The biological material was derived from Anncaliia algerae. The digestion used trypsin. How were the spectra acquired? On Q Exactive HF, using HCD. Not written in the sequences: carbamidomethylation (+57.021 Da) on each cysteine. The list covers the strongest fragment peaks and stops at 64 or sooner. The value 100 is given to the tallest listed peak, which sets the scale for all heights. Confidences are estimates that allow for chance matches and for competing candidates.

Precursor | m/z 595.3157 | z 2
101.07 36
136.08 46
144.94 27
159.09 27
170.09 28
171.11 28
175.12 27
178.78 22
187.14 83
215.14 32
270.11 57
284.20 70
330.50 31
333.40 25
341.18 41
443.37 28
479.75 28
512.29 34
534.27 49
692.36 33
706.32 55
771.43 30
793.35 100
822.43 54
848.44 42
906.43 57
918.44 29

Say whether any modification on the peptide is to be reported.
No, none.

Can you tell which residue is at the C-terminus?
Lysine (K)

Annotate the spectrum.
171.11 (b2) | 284.20 (b3) | 534.27 (y4) | 706.32 (y6) | 793.35 (y7) | 906.43 (y8)

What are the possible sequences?
1. LGILSGDLCNK, 99%

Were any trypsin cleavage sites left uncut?
None were missed.

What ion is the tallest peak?
m/z 793.35, ion y7, the last 7 residues (SGDLCNK), charge 1+.

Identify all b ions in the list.
b2 and b3.

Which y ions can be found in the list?
y4, y6, y7 and y8.